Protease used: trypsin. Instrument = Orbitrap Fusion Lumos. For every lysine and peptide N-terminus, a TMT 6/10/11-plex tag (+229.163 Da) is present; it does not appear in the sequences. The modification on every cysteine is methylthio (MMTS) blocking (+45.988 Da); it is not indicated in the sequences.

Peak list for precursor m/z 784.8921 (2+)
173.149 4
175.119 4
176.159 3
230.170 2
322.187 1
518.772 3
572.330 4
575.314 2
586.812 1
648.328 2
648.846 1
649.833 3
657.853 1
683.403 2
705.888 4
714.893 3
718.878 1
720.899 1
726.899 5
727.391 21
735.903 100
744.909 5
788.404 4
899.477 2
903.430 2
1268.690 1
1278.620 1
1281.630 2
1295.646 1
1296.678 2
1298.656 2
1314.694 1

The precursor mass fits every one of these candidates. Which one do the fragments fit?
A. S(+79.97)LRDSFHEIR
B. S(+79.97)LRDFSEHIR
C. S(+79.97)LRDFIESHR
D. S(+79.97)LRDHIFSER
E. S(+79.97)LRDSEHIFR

E; S(+79.97)LRDSEHIFR. Matched fragment ions of the b and y series: 4 for A, 4 for B, 4 for C, 4 for D and 6 for E.

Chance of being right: 0.99
Fragment assignments: 175.119 y1; 322.187 y2; 572.330 y4; 788.404 y6; 903.430 y7; 586.812 y9++; 683.403 b4-H3PO4; 899.477 b6-H3PO4; 518.772 b7-H3PO4++; 575.314 b8-H3PO4++; 1296.678 b9-H3PO4; 648.846 b9-H3PO4++; 735.903 precursor-H3PO4++; 230.170 cleaved tag